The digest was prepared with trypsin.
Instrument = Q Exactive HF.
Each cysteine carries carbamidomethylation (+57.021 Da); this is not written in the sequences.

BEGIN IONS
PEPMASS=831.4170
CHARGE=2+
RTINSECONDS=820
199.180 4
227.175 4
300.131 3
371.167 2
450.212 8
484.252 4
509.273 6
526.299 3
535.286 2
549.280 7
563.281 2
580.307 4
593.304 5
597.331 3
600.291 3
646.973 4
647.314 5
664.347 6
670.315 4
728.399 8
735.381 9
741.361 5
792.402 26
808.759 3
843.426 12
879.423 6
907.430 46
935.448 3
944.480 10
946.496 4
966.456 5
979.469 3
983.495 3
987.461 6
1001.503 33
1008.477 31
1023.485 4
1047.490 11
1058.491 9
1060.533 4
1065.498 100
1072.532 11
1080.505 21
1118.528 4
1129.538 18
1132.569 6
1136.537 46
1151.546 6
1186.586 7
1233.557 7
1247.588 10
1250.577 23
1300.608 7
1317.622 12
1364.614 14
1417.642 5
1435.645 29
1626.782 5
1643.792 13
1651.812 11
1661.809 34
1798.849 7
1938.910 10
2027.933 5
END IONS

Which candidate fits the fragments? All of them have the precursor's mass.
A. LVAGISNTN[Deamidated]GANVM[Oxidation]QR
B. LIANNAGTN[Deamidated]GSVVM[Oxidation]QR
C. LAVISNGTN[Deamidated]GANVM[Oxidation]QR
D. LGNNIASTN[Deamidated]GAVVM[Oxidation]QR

LIANNAGTN[Deamidated]GSVVM[Oxidation]QR, candidate B. Compare the matched b and y ions: 2 for A, 14 for B, 2 for C and 2 for D.

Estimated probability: 0.99
Labelled peaks:
450.21	y3+
549.28	y4+
735.38	y6+
792.40	y7+
907.43	y8+
1008.48	y9+
1065.50	y10+
1136.54	y11+
1250.58	y12+
1364.61	y13+
1435.65	y14+
227.18	b2+
526.30	b5+
597.33	b6+
728.40	y7-CH4SO+
843.43	y8-CH4SO+
944.48	y9-CH4SO+
1001.50	y10-CH4SO+
1047.49	y10-H2O+
1072.53	y11-CH4SO+
1118.53	y11-H2O+
1186.59	y12-CH4SO+
1233.56	y12-NH3+
1417.64	y14-H2O+
509.27	b5-NH3+
580.31	b6-NH3+
199.18	a2+
300.13	internal ANN
371.17	internal ANNA